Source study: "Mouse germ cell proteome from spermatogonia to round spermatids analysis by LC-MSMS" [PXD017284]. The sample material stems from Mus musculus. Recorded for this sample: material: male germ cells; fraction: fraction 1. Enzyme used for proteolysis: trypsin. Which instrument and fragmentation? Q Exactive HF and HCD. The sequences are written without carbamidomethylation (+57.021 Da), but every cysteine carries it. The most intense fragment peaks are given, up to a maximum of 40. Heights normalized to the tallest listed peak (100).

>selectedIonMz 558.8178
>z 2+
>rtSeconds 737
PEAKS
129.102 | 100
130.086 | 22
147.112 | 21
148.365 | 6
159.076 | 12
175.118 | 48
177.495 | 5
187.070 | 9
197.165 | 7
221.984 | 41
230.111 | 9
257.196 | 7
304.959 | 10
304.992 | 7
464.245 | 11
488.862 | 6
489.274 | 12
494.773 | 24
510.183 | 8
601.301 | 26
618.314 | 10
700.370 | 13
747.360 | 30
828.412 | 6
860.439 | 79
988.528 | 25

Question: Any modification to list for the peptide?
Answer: Modifications to report: none.

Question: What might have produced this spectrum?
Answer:
#1 KKLEEATAAR (99%)

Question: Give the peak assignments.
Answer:
* 175.118 = y1
* 257.196 = b2
* 489.274 = y5
* 494.773 = y9++
* 601.301 = y6-NH3
* 618.314 = y6
* 747.360 = y7
* 860.439 = y8
* 988.528 = y9